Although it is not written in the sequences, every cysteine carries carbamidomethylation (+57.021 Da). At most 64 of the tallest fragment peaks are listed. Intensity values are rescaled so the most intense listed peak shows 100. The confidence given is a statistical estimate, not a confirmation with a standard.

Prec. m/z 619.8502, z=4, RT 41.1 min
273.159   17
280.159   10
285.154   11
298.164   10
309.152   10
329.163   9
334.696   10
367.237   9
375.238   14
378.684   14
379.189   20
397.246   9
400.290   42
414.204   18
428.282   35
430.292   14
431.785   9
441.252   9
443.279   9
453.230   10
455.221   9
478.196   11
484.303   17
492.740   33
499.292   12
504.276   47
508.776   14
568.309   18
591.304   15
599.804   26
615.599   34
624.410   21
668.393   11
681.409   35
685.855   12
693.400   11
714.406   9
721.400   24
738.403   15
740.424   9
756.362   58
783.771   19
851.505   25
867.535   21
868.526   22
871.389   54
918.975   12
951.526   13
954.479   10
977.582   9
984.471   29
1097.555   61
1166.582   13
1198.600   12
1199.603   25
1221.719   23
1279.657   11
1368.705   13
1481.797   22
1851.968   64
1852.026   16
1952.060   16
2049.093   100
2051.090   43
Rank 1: KSVIPVKDQLGLTLLDHDETVR
Estimated probability: 99%
Modified residues: none | Matched intensity: 55% | Bonds covered: 14 of 21 | Taxon: Caulobacter vibrioides | Precursor neutral mass: 2475.372 Da | Order taken from the database: K1-V3, K7-D8, G11-L12, H17-D18, T20-R22
Fragment ions:
mz,ion
2049.093,y18
1097.555,y9
756.362,y6
871.389,y7
504.276,y4
400.290,a4
681.409,b13-H2O++
428.282,b4
615.599,precursor-NH3++++
492.740,y8++
984.471,y8
599.804,y10++
721.400,y19+++
1481.797,y13
624.410,b6
867.535,b8
568.309,int(PVKDQ)
1952.060,y17
375.238,y3
378.684,y6++
1368.705,y12
1198.600,y10
397.246,int(SVIP)
977.582,b9-H2O

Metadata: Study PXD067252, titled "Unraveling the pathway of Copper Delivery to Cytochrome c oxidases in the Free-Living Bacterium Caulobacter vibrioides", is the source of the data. Sample from Caulobacter vibrioides NA1000. Sample conditions: strain: NA1000; material: whole cells. Protein cleavage by trypsin. These spectra were measured on timsTOF Pro.